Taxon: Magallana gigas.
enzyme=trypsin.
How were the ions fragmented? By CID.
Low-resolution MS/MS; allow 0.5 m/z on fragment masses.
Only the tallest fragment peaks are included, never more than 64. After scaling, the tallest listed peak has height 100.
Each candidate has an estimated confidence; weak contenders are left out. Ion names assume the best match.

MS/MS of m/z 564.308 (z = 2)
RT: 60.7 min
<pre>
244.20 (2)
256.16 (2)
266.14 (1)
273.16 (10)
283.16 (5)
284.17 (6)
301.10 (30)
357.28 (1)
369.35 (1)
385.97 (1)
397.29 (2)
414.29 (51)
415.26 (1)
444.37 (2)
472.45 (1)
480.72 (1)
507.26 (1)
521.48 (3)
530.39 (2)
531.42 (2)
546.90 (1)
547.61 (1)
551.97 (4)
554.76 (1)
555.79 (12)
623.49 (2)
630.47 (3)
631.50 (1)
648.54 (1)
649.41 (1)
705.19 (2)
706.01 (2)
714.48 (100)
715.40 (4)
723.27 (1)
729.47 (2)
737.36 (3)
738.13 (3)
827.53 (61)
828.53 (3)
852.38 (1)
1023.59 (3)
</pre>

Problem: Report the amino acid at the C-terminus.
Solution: Lysine [K].

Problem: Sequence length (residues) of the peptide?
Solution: Residues: 9.

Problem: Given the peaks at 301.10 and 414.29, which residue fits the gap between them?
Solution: Between the peaks lies a gap of 113.19, matching leucine or isoleucine (L/I), for which the residue mass is 113.08.

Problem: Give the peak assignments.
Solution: 714.48 is y6+; 827.53 is y7+ +I; 301.10 is b2+ +NW; 414.29 is b3+ +I; 283.16 is b2-H2O+; 284.17 is b2-NH3+; 623.49 is b5-NH3+; 273.16 is a2+; 415.26 is b3+ isotope; 715.40 is y6+ isotope; 828.53 is y7+ isotope

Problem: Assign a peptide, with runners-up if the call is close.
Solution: {"NWIPELVEK": "almost certain"}

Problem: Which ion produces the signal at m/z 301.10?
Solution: Ion: b2+. m/z: 301.10. Corresponds to the first 2 residues (NW), charge 1+.

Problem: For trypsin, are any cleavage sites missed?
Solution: No.